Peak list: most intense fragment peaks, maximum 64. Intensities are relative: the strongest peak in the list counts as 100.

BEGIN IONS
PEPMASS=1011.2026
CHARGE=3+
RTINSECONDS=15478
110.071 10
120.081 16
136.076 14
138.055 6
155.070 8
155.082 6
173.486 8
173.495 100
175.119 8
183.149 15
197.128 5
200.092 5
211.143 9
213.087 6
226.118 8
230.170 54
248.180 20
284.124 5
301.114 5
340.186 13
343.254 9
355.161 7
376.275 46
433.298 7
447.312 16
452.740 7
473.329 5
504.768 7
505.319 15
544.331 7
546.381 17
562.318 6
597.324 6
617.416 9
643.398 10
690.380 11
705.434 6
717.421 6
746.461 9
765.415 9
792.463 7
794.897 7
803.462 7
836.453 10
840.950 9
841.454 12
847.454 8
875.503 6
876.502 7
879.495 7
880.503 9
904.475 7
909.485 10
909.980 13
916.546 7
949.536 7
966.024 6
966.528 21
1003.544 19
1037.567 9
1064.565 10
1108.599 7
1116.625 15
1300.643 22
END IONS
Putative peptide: [TMT6plex]-SNLVGM[Oxidation]GVIPLEYLPGENADTLGLTGR, 90%
PTMs: a TMT 6/10/11-plex tag on the N-terminus and oxidation on M6; Molecular formula: C130[13C]4H220N33[15N]O43S; Precursor mass error: -1.3 ppm; Cleavages seen: 9 of 26; Source protein: Cytoplasmic aconitate hydratase (ACO1, A0A0B8RTY4); Residues: 806-832; Protein's organism: Sus scrofa; Measured neutral mass: 3030.586 Da; Order not shown by the fragments: S1-L3, G5-M6, P10-L14, P15-D20, T21-G26
Labelled peaks: 136.076 (imm(Y)), 175.119 (y1), 230.170 (intact tag), 544.331 (b3), 643.398 (b4), 717.421 (y7), 847.454 (b6), 904.475 (b7), 1003.544 (b8), 1064.565 (y20^2+), 1116.625 (b9), 1300.643 (y13)

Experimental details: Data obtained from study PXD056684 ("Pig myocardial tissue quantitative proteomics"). The biological source of the sample is Sus scrofa domesticus. Sample conditions: strain: Large White; material: myocardial tissue. Protein cleavage by trypsin. Spectra from Orbitrap Fusion, fragmentation method HCD.